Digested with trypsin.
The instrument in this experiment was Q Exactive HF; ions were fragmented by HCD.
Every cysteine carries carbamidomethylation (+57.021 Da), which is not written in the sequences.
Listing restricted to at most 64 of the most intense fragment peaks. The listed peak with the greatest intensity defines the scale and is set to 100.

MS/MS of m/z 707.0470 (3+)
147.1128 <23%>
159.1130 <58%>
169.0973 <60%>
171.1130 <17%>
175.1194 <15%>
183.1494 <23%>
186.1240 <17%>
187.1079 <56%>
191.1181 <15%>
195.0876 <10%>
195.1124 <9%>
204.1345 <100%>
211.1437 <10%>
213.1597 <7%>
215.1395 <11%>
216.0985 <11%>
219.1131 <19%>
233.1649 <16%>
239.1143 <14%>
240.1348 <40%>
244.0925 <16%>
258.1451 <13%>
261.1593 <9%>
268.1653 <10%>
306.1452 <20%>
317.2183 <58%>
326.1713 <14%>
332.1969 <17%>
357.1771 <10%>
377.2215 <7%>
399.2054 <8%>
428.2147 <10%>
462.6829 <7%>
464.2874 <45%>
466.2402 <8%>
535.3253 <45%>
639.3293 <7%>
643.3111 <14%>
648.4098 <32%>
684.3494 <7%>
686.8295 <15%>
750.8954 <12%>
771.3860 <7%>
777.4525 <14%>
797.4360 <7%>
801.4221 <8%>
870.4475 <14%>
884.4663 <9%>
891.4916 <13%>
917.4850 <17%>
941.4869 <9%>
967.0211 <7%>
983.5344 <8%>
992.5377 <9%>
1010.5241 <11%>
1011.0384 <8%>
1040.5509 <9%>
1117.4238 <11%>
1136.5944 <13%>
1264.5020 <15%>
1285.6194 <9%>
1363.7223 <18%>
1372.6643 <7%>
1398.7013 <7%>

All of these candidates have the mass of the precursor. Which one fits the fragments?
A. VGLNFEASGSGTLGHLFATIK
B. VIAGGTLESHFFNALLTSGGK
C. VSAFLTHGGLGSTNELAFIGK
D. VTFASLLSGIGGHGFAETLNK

C fits best.

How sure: 0.99
Peak labels: {"y1+": 147.1128, "y3++": 159.1130, "b2-H2O+": 169.0973, "GL internal": 171.1130, "y2-H2O+": 186.1240, "b2+": 187.1079, "AF-CO internal": 191.1181, "HG internal": 195.0876, "y2+": 204.1345, "LT internal": 215.1395, "TN internal": 216.0985, "AF internal": 219.1131, "FL-CO internal": 233.1649, "TH internal": 239.1143, "b3-H2O+": 240.1348, "NE internal": 244.0925, "b3+": 258.1451, "FL internal": 261.1593, "y5++": 268.1653, "SAF internal": 306.1452, "y3+": 317.2183, "AFL internal": 332.1969, "NEL internal": 357.1771, "NELA internal": 428.2147, "y4+": 464.2874, "y5+": 535.3253, "y6+": 648.4098, "y15++": 750.8954, "y7+": 777.4525, "y16++": 801.4221, "b9+": 870.4475, "y8+": 891.4916, "y19++": 967.0211, "b10+": 983.5344, "y9+": 992.5377, "y20++": 1010.5241, "b11+": 1040.5509, "y11+": 1136.5944, "y14+": 1363.7223}